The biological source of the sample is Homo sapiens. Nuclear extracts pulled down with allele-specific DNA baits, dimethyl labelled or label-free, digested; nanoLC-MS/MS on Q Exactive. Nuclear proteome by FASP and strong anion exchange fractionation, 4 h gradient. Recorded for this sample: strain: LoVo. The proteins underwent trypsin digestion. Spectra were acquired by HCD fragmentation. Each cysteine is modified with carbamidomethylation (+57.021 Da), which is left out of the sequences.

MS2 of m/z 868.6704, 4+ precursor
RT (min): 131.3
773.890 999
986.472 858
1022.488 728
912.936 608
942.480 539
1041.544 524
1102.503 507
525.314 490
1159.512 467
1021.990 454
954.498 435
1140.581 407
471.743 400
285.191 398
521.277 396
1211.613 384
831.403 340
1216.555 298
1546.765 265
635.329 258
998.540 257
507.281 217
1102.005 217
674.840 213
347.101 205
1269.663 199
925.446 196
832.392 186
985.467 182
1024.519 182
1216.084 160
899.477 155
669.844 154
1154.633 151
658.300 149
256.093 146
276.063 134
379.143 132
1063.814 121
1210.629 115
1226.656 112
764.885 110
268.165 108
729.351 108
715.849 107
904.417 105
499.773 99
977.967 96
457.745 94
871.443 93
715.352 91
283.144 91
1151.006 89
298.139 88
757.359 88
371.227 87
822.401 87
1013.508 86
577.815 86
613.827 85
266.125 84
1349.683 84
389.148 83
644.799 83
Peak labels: 773.890 y14^2; 986.472 y17^2; 1022.488 y18^2 isotope; 912.936 y16^2; 942.480 b8; 1041.544 b9; 1102.503 y19^2 isotope; 525.314 y4; 1159.512 y20^2; 1021.990 y18^2; 954.498 y9; 1140.581 y10; 471.743 b8^2; 285.191 b2; 521.277 b9^2; 1211.613 y11; 831.403 y15^2; 1546.765 y14; 635.329 b11^2; 1102.005 y19^2; 674.840 y12^2; 347.101 int. DCA; 1269.663 b11; 925.446 b8-NH3; 1024.519 b9-NH3; 1154.633 b10; 276.063 int. DC; 379.143 int. CAF; 764.885 y14-H2O^2; 268.165 b2-NH3; 715.849 b12^2 isotope; 904.417 y16-NH3^2; 977.967 y17-NH3^2; 871.443 b7; 715.352 b12^2; 1151.006 y20-NH3^2; 371.227 y3-NH3; 822.401 y15-H2O^2; 577.815 b10^2; 266.125 int. QH; 389.148 int. LDC
Candidates: {"[Carbamyl]-LKYQHTGAVLDCAFYDPTHAWSGGLDHQLK": 0.99}
Theoretical neutral mass: 3470.6466 Da | Precursor mass error: +1.7 ppm | Share of listed intensity explained: 80% | Protein: Mitotic checkpoint protein BUB3 (BUB3, O43684) | Location: 51-80 | Precursor neutral mass: 3470.652 Da | Order not fixed by the main ion series: L1-K2, Y3-G7, P17-T18, S22-D26, H27-K30